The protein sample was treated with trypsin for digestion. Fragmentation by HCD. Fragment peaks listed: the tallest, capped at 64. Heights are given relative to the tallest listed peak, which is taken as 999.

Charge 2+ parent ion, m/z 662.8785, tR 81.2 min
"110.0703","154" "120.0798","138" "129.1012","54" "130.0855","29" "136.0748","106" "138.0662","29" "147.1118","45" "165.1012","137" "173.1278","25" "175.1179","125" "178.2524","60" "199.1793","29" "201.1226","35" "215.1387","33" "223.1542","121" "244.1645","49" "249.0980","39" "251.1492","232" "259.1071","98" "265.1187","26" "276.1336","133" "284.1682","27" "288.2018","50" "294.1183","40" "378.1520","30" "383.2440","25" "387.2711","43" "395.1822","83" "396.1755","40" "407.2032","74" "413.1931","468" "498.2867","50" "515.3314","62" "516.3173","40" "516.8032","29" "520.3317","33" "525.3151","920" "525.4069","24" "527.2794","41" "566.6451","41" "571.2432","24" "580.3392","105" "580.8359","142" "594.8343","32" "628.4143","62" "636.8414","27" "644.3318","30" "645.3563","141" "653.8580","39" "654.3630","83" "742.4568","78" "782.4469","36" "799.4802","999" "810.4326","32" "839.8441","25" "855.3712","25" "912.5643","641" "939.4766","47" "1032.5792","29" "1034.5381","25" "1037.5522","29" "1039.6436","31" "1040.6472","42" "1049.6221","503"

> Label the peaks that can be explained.
y1+ (175.1179) | y2+ (288.2018) | y3+ (387.2711) | y4+ (515.3314) | y5+ (628.4143) | y6+ (742.4568) | y7+ (799.4802) | y8+ (912.5643) | y9+ (1049.6221) | y9++ (525.3151) | b2+ (276.1336) | b3+ (413.1931) | b7+ (810.4326) | b9+ (1037.5522) | y7-NH3+ (782.4469) | y9-NH3++ (516.8032) | y10-NH3++ (580.8359) | b2-NH3+ (259.1071) | b3-H2O+ (395.1822) | precursor-NH3++ (654.3630) | internal-HL-CO (223.1542) | internal-HL (251.1492) | Imm-H (110.0703) | Imm-F (120.0798)

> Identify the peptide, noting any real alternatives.
FQHLGNLQVLR (prob. 99%)